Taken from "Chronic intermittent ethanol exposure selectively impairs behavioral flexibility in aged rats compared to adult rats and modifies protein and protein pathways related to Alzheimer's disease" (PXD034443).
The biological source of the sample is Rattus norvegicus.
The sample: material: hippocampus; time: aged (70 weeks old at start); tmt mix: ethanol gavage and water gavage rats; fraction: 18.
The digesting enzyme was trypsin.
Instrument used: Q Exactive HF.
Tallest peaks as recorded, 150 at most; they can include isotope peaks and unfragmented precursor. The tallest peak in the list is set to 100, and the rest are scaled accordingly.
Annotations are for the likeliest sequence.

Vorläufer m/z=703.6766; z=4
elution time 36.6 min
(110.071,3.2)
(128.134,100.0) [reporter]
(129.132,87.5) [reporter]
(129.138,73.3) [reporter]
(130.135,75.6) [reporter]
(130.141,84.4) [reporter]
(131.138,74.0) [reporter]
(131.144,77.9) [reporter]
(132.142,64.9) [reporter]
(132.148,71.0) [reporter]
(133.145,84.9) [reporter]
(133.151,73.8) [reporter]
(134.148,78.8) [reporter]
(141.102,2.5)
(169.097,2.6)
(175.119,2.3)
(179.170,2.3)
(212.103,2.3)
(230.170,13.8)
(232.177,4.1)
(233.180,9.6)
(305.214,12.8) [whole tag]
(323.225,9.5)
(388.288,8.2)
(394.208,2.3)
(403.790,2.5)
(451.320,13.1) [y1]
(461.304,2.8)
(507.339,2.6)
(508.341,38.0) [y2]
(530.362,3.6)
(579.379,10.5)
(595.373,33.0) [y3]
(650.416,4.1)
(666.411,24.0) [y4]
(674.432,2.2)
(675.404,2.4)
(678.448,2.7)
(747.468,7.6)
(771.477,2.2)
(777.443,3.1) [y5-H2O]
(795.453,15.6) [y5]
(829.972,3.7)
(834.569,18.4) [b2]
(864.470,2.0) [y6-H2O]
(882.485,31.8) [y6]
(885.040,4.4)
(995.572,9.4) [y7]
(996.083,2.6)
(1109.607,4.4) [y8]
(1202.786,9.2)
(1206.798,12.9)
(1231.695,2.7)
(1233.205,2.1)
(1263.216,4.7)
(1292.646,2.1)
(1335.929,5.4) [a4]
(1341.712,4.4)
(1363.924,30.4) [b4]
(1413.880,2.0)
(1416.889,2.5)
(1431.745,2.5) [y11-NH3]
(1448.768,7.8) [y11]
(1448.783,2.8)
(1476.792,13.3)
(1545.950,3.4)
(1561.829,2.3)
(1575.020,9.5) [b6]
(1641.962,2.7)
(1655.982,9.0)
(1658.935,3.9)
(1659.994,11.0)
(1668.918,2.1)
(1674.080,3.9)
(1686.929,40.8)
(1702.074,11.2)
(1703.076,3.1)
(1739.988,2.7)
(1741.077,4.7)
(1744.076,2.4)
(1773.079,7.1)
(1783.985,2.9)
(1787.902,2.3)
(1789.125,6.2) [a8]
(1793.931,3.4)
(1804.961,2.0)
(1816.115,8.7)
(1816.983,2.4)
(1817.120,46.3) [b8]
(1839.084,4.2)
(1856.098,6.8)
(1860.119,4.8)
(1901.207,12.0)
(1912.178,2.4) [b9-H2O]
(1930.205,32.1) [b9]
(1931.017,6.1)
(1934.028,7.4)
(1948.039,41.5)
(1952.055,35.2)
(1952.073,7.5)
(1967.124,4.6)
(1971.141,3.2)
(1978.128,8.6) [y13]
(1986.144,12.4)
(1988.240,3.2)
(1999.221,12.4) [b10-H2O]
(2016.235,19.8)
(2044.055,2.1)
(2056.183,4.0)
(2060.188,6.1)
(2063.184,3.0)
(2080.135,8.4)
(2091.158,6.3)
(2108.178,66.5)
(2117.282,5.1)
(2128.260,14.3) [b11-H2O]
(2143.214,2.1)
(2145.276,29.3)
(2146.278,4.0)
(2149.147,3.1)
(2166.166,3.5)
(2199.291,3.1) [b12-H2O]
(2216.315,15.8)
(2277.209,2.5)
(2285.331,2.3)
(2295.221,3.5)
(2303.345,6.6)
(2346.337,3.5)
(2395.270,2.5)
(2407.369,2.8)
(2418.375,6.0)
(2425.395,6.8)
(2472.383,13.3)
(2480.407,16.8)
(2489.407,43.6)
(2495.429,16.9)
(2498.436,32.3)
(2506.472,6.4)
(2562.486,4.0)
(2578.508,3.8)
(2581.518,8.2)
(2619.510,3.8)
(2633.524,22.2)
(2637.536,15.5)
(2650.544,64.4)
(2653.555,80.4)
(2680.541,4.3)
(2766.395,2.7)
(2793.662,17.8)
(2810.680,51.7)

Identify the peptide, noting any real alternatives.
[+304.2071]-PK[+304.2071]PK[+304.2071]PNQNLSEASGK[+304.2071] (prob. 99%)

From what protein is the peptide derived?
Synaptopodin (Synpo, Q9Z327), residues 698 to 712.

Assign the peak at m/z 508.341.
mz=508.341; ion=y2; description=the last 2 residues (GK), charge 1+

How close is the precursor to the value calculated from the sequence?
The calculated m/z comes out at 703.6763, for an error of +0.4 ppm.

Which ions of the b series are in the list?
b2, b4, b6, b8 and b9.